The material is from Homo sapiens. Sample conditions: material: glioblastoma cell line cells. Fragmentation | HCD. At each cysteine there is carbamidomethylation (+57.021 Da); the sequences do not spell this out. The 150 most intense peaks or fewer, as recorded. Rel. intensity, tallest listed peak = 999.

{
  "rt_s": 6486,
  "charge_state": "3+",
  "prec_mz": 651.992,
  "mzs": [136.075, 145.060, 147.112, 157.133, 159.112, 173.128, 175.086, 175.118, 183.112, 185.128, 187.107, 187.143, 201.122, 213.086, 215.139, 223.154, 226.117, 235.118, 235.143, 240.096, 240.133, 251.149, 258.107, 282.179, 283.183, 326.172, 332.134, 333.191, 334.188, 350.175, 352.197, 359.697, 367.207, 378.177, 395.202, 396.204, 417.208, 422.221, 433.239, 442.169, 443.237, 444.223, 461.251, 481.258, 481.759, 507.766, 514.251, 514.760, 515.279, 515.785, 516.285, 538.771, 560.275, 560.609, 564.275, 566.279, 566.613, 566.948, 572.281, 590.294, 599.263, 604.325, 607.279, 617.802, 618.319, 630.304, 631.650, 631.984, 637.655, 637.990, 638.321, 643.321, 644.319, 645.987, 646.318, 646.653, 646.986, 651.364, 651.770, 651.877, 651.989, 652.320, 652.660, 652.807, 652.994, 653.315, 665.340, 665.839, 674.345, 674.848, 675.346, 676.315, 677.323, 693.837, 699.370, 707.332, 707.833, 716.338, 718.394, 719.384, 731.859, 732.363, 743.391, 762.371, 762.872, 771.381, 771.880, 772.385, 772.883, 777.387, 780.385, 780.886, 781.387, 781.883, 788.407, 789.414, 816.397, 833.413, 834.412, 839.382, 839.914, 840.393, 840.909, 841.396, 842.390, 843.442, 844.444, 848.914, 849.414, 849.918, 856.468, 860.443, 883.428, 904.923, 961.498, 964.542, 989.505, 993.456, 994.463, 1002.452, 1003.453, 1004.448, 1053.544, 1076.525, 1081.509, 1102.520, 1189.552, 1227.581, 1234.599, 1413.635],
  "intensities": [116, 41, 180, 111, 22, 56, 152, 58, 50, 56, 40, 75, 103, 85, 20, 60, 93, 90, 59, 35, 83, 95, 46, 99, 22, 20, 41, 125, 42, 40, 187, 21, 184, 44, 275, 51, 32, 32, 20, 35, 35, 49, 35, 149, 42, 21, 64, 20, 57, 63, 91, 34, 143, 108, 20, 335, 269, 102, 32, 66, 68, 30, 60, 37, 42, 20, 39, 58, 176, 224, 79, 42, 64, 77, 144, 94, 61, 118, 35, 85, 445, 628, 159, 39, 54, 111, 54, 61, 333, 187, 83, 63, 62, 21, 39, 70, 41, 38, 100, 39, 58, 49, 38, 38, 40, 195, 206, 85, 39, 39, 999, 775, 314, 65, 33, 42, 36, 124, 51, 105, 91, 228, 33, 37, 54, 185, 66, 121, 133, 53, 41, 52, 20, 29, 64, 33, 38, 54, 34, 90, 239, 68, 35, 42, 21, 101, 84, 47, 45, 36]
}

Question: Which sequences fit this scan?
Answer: (carb)-TLHPDLGTDKDKEQWK
Confidence in the match: secure

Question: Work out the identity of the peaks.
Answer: 780.385 (y13^2+), 780.886 (y13^2+ M+1), 652.320 (p^3+ M+1), 651.989 (p^3+), 566.279 (y14^3+), 674.345 (y11^2+), 781.387 (y13^2+ M+2), 395.202 (b3), 566.613 (y14^3+ M+1), 840.393 (y14-NH3^2+), 771.880 (y13-NH3^2+), 771.381 (y13-H2O^2+), 674.848 (y11^2+ M+1), 367.207 (a3), 147.112 (y1), 652.660 (p^3+ M+2), 481.258 (y7^2+), 646.318 (p-NH3^3+), 849.414 (y14^2+ M+1), 333.191 (y2), 833.413 (y6), 848.914 (y14^2+), 566.948 (y14^3+ M+2), 718.394 (y5), 251.149 (int. LH), 646.653 (p-NH3^3+ M+1), 839.914 (y14-H2O^2+), 235.118 (int. HP), 213.086 (int. PD), 772.385 (y13-NH3^2+ M+1), 240.133 (b2-H2O), 675.346 (y11^2+ M+2), 645.987 (p-H2O^3+), 599.263 (int. PDLGTD), 590.294 (y4), 781.883 (y13^2+ M+3), 961.498 (y7), 665.839 (y11-NH3^2+), 646.986 (p-NH3^3+ M+2), 607.279 (b5), 223.154 (int. LH-CO), 731.859 (y12^2+), 652.994 (p^3+ M+3), 993.456 (b9), 665.340 (y11-H2O^2+), 849.918 (y14^2+ M+2), 834.412 (y6 M+1), 396.204 (b3 M+1), 732.363 (y12^2+ M+1), 444.223 (y3-NH3), 258.107 (int. EQ), 1234.599 (y10), 481.759 (y7^2+ M+1), 1076.525 (y8), 145.060 (b1), 772.883 (y13-NH3^2+ M+2), 777.387 (b7), 617.802 (y10^2+), 443.237 (y3-H2O), 240.096 (int. EQ-H2O), 461.251 (y3), 538.771 (y8^2+), 994.463 (b9 M+1), 572.281 (y4-H2O), 417.208 (y6^2+), 359.697 (y5^2+), 326.172 (int. PDL)